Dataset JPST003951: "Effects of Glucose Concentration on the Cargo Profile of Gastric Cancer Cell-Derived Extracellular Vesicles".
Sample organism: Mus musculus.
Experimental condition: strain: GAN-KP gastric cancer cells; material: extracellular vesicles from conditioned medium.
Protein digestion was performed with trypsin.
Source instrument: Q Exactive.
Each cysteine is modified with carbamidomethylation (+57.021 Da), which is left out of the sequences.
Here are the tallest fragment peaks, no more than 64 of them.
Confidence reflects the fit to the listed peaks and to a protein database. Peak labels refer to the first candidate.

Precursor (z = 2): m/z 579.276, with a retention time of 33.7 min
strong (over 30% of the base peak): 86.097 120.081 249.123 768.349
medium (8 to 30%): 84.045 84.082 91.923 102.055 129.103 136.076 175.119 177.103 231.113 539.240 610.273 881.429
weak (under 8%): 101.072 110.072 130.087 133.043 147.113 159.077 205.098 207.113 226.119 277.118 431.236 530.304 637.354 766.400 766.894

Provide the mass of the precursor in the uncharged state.
M = (m/z − 1.00728) × 2 = 1156.537 Da.

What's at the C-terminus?
R = arginine.

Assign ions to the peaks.
m/z 175.119: y1+ +R
m/z 539.240: y4+ +GFC
m/z 610.273: y5+ +A
m/z 768.349: y7+ +GT
m/z 881.429: y8+ +L
m/z 277.118: b2+ +EF
m/z 102.055: a1+
m/z 249.123: a2+
m/z 159.077: int. GT
m/z 177.103: int. GF-CO
m/z 205.098: int. GF
m/z 84.045: Imm-E-H2O
m/z 86.097: Imm-L/I
m/z 120.081: Imm-F
m/z 133.043: Imm-C(cam)

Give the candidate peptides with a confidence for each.
#1 EFLGTAGFCR, 0.99

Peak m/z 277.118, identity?
m/z 277.118 corresponds to b2+, i.e. the first 2 residues (EF), charge 1+.

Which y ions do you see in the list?
y1, y4, y5, y7 and y8.